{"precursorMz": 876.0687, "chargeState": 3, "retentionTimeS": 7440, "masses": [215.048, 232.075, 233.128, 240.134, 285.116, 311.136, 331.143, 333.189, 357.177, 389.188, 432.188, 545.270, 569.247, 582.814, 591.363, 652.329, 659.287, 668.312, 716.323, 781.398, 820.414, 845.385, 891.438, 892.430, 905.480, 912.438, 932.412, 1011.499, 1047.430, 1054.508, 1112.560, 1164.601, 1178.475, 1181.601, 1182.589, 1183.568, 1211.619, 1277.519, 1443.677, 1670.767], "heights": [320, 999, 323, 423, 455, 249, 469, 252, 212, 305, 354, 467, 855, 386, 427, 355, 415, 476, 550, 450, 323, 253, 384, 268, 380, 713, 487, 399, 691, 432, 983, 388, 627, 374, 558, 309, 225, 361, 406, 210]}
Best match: AC[Carbamidomethyl]VEQALANGGDDNVTVMLVHFHE
Posterior probability: 99%
Other possibilities: none in contention
Explained intensity: 40%
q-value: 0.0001
Protein: Protein phosphatase (B9G79_16310, A0A1Z3NC34)
Location: 231-254
Observed mass: 2625.184 Da
Order not shown by the fragments: A1-C2, E4-A6, L7-N14, H23-E24
Fragment matches: {"232.075": "b2", "285.116": "y2", "331.143": "b3", "357.177": "internal-VEQ", "432.188": "y3", "569.247": "y4", "659.287": "b6", "668.312": "y5", "781.398": "y6", "912.438": "y7", "1011.499": "y8", "1112.560": "y9", "1211.619": "y10"}

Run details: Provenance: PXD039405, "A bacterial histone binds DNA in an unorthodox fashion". The sample: organism: Bdellovibrio bacteriovorus; material: cells; extract: whole cell extract; method: Q Exactive, HCD, 120 min gradient. Protease used: trypsin. Peptide fragmentation: HCD.